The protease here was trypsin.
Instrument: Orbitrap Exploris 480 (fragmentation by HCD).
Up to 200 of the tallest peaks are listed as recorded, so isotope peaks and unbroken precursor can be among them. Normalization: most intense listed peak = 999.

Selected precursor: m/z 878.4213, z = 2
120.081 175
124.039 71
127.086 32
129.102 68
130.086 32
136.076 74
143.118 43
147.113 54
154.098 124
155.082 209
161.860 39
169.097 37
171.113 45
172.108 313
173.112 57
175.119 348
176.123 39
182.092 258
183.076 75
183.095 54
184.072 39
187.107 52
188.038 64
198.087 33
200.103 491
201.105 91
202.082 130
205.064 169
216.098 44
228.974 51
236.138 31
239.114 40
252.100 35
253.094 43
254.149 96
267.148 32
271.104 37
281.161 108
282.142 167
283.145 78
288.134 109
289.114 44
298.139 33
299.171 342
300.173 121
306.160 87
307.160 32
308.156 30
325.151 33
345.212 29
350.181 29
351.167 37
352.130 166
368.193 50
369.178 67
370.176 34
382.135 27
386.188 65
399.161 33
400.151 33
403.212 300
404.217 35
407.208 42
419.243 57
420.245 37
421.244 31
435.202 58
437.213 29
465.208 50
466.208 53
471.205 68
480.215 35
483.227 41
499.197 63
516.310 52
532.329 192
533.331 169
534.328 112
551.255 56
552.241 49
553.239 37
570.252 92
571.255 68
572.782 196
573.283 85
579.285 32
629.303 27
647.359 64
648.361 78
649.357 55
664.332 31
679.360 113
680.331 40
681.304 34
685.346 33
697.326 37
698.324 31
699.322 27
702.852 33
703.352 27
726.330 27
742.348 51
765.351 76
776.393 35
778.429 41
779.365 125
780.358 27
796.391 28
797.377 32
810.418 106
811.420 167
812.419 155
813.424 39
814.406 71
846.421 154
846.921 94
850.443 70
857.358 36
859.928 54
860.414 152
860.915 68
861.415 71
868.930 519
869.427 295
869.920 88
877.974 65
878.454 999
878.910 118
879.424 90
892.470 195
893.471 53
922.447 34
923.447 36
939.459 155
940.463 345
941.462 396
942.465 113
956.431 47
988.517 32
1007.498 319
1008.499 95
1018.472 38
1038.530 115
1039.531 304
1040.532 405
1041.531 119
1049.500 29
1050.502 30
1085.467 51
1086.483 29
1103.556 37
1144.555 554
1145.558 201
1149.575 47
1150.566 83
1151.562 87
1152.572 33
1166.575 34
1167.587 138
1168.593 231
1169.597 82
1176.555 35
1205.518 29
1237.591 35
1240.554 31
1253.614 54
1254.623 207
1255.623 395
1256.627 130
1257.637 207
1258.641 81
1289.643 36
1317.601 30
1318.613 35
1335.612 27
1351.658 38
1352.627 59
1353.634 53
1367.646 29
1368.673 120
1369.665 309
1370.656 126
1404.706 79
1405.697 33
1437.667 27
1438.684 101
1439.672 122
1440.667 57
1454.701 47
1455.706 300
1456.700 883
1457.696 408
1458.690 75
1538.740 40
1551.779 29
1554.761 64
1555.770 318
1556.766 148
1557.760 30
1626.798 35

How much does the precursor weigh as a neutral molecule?
Multiplying (m/z − 1.00728) by 2 gives a neutral mass of 1754.828 Da.

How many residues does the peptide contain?
Length: 14 residues.

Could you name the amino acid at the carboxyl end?
Arginine, symbol R.

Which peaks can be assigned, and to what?
- y1, 175.119
- y2, 306.160
- y3, 403.212
- y5, 679.360
- y6, 778.429
- y7, 892.470
- y8, 1007.498
- y9, 1144.555
- y9²⁺, 572.782
- y10, 1257.637
- y11, 1404.706
- y11²⁺, 702.852
- y12, 1551.779
- y12²⁺, 776.393
- b2, 205.064
- b3, 352.130
- b4, 499.197
- b10, 1240.554
- y3-NH3, 386.188
- b3-CH4SO, 288.134
- b4-CH4SO, 435.202
- b6-CH4SO, 685.346
- b11-H2O, 1335.612
- a4, 471.205
- precursor-CH4SO²⁺, 846.421
- int HDNV, 466.208
- imm(F), 120.081
- imm(Y), 136.076
- y1+i, 176.123
- y3+i, 404.217
- y9²⁺+i, 573.283
- y11²⁺+i, 703.352
- precursor-CH4SO²⁺+i, 846.921
- y7+i, 893.471
- y8+i, 1008.499
- y9+i, 1145.558
- y10+i, 1258.641

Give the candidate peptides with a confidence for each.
{"GM[Oxidation]FFIHDNVYIPMR": 0.99}
Probably mixed in: QAVSNSQVEYDLLMR, charge 2, m/z 876.93; its peaks: b2 200.103, b3 299.171, y3 419.243, y4 532.329, y5 647.359, y6 810.418, b8 814.406, y7 939.459, y8 1038.530, y10 1253.614, y12 1454.701